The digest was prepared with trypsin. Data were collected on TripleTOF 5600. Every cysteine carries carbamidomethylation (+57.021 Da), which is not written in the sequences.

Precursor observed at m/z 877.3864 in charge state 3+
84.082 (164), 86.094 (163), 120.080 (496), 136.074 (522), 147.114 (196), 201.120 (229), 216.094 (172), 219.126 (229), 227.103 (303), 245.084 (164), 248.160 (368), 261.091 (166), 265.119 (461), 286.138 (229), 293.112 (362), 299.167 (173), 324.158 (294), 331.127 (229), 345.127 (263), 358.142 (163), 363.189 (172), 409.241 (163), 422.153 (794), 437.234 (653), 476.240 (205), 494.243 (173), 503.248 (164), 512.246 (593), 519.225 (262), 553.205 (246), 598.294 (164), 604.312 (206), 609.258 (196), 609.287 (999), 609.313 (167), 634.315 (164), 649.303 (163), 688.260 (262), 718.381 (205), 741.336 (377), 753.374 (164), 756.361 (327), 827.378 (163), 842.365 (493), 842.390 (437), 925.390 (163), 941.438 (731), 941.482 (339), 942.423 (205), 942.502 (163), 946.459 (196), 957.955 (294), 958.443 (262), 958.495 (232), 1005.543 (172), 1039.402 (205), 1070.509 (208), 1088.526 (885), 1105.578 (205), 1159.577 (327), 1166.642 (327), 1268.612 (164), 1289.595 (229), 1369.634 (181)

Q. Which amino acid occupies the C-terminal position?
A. Lysine, K.

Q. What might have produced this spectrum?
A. YEEMYPPEIGDFAFVTDNTYTK, high

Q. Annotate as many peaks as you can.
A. 609.287 is y5-NH3 | 1088.526 is y9 | 422.153 is b3 | 136.074 is immonium Y | 120.080 is immonium F | 265.119 is a2 | 842.390 is y7 | 741.336 is y6 | 248.160 is y2 | 293.112 is b2 | 1159.577 is y10 | 227.103 is internal-PE | 324.158 is internal-PPE | 957.955 is y17++ | 553.205 is b4 | 1289.595 is y11-NH3 | 286.138 is internal-IGD | 331.127 is internal-TDN | 1070.509 is y9-H2O | 1039.402 is b8 | 147.114 is y1 | 261.091 is internal-EM | 84.082 is immonium K-NH3 | 86.094 is immonium L/I

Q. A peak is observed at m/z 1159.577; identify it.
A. m/z 1159.577 represents y10, namely the last 10 residues (AFVTDNTYTK), charge 1+.

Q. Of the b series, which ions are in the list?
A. b2, b3, b4 and b8.